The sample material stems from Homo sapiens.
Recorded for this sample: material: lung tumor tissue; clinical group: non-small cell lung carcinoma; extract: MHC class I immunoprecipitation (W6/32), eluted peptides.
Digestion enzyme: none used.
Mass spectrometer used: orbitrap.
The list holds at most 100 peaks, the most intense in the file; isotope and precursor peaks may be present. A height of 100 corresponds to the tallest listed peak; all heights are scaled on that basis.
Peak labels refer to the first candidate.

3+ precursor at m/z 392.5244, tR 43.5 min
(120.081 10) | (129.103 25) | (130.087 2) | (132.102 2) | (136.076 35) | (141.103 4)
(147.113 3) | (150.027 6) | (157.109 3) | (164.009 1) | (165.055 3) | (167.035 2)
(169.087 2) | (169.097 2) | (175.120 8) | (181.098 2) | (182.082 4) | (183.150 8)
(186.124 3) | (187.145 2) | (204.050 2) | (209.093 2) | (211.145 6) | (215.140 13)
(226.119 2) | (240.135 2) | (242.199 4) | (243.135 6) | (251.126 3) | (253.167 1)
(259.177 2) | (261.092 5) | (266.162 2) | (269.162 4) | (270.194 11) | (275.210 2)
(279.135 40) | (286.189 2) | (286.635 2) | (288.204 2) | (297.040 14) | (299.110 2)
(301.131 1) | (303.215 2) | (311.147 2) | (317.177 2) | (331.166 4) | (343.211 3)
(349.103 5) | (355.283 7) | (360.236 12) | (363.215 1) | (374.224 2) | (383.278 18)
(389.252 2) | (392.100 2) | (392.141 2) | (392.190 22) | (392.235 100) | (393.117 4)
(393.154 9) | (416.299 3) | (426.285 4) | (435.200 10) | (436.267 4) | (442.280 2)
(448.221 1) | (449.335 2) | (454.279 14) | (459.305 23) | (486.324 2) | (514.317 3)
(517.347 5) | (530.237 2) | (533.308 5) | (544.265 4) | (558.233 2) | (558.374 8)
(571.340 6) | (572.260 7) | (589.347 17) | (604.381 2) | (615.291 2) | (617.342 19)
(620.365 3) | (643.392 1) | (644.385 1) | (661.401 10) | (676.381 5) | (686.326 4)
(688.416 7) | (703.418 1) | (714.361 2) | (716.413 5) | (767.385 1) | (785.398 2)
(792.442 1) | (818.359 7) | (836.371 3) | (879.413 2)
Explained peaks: 136.076 imm. Y, 435.200 b3, 572.260 b4, 818.359 b6-H2O, 544.265 a4, 269.162 y2, 836.371 b6, 286.635 b4++, 132.102 y1
Sequences that fit: {"RYDHYTAHL": "good, 90%"}
Modified residues: none
Molecular formula: C53H74N16O15
Calculated mass: 1174.5520 Da
Mass error: -0.5 ppm
Explained intensity: 11%
From protein: RE1-silencing transcription factor (REST, Q13127)
Location: 227-235
Order taken from the database: R1-D3, Y5-T6